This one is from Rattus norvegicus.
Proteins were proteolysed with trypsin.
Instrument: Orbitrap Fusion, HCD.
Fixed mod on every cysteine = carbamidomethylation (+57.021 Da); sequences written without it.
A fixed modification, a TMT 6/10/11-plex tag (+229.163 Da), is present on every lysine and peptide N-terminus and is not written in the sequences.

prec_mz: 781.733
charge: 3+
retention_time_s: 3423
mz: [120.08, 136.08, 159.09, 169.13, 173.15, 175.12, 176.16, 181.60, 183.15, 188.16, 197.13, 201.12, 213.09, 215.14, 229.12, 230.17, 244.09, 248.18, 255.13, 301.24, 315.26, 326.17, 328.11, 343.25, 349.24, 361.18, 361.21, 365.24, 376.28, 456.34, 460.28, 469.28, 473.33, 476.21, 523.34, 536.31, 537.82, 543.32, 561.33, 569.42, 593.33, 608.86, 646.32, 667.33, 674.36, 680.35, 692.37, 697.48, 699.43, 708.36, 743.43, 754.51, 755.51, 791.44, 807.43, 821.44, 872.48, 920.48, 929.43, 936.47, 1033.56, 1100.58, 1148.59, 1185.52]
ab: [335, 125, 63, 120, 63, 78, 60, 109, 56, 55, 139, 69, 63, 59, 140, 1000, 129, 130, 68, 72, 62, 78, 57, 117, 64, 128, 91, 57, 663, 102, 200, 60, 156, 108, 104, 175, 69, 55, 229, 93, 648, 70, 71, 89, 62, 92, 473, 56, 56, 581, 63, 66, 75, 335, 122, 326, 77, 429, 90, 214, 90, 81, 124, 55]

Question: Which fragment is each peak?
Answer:
376.28,y1
536.31,y2
593.33,y3
708.36,y4
821.44,y5
361.21,b1
460.28,b2
561.33,b3
692.37,b4
791.44,b5
920.48,b6
1033.56,b7
1148.59,b8
543.32,b3-H2O
674.36,b4-H2O
201.12,internal VT
229.12,internal VE
244.09,internal DQ
230.17,intact tag

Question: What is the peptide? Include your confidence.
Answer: MVTMVEIDQM[Oxidation]VIDGCK (confidence 99%)